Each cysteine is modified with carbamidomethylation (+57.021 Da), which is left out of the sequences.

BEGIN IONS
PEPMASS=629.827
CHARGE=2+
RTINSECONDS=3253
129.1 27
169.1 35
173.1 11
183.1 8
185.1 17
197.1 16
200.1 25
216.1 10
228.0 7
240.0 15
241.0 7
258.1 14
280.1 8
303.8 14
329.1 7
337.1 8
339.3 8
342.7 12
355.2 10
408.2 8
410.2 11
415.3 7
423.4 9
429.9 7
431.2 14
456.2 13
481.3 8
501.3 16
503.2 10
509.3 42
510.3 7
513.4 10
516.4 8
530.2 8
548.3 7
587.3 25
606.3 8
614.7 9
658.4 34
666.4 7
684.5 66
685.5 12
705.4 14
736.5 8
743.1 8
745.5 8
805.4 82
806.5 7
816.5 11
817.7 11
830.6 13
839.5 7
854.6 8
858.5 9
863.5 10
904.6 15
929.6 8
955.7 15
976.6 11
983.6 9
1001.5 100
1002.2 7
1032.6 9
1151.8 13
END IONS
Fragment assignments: 185.1: y1, 240.0: b2-H2O, 258.1: b2, 337.1: b3-H2O, 355.2: b3 or y3, 456.2: y4, 501.3: y9(2+), 587.3: y5, 658.4: y6, 805.4: y7, 806.5: y7 M+1, 904.6: y8, 983.6: y9-H2O, 1001.5: y9
Possible peptides: {"EQPVFAMTGLR(+10)": "almost certain, 99%"}
Formula: C49[13C]6H89N11[15N]4O16S
Calculated monoisotopic mass: 1257.6415 Da
Matched intensity: 37%
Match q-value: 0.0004
Order not fixed by the main ion series: E1-Q2, T8-L10

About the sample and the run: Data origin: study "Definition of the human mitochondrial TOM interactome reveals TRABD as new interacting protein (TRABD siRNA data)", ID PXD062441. Sample origin: Homo sapiens. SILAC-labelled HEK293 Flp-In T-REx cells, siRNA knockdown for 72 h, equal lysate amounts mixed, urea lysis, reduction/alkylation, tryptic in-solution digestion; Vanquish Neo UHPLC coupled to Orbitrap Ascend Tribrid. Sample details: strain: HEK293 Flp-In T-REx; material: whole cell lysate; medium: SILAC DMEM high glucose with 10% dialyzed FBS; time: 72 h after siRNA transfection; silac mix: TRABD siRNA versus non-targeting siRNA. Enzymatic digestion was performed using trypsin. Instrument: Orbitrap Ascend (fragmentation by HCD). Low-resolution MS/MS; allow 0.5 m/z on fragment masses.